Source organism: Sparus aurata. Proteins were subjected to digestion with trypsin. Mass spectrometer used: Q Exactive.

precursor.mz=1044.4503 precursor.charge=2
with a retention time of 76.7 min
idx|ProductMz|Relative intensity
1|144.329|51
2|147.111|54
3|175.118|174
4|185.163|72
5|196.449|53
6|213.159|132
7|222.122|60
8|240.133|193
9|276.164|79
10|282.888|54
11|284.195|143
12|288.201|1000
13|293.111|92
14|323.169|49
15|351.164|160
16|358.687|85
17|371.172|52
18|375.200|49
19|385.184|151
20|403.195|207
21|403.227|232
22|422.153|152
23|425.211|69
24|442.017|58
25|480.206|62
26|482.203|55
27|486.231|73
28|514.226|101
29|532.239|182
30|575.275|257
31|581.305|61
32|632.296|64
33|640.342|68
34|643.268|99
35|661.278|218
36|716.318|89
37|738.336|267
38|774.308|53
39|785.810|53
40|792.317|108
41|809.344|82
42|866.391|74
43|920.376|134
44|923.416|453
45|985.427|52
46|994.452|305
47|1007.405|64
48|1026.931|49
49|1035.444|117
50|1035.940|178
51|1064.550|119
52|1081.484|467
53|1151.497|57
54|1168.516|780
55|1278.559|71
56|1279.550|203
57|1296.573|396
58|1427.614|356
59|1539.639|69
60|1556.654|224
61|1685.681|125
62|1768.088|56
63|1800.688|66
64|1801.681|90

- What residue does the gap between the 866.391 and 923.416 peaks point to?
  The peaks are 57.025 apart, matching glycine (G) with residue mass 57.021.

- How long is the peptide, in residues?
  The peptide is 18 residues long.

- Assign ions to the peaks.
  175.12 y1 +R
288.20 y2 +L
403.23 y3 +D
575.28 y5 +GD
738.34 y6 +Y
866.39 y7 +Q
923.42 y8 +G
994.45 y9 +A
1081.48 y10 +S
1168.52 y11 +S
1296.57 y12 +Q
1427.61 y13 +M
1556.65 y14 +E
240.13 b2 +(pyro)-QK
403.20 b3 +Y
532.24 b4 +E
661.28 b5 +E
792.32 b6 +M
920.38 b7 +Q
1007.41 b8 +S
1800.69 b16
1151.50 y11-NH3
1278.56 y12-H2O
1279.55 y12-NH3
1539.64 y14-NH3
222.12 b2-H2O
385.18 b3-H2O
514.23 b4-H2O
643.27 b5-H2O
774.31 b6-H2O
375.20 a3
1035.44 prec-H2O(2+)
1035.94 prec-NH3(2+)
293.11 YE internal
422.15 YEE internal
1801.68 b16 M+1

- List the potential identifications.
  #1 (pyro)-QKYEEMQSSAGQYGDDLR (firm, 99%)

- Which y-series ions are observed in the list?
  y1, y2, y3, y5, y6, y7, y8, y9, y10, y11, y12, y13 and y14.